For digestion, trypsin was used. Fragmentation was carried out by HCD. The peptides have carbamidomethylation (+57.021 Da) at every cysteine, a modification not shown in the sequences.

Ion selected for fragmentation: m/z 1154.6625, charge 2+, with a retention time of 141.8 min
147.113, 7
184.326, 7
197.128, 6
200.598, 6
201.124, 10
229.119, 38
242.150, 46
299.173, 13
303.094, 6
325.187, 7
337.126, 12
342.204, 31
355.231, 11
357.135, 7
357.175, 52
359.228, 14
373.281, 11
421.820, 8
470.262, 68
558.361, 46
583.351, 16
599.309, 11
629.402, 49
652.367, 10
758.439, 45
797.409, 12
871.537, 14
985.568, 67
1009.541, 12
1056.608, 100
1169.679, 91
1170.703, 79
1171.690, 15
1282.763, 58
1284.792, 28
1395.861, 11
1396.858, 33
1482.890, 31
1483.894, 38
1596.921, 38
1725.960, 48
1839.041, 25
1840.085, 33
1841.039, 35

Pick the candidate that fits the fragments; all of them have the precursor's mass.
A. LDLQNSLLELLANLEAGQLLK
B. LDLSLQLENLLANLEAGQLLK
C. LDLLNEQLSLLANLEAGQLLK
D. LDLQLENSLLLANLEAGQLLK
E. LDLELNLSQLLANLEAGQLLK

Answer D: LDLQLENSLLLANLEAGQLLK.

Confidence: 99%
Matched peaks:
mz,ion
147.113,y1
373.281,y3
558.361,y5
629.402,y6
758.439,y7
871.537,y8
985.568,y9
1056.608,y10
1169.679,y11
1282.763,y12
1395.861,y13
1482.890,y14
1596.921,y15
1725.960,y16
1839.041,y17
229.119,b2
342.204,b3
470.262,b4
583.351,b5
201.124,a2
242.150,int(LQ)
299.173,int(LAN)
355.231,int(LQL)
357.175,int(DLQ)
1483.894,y14+i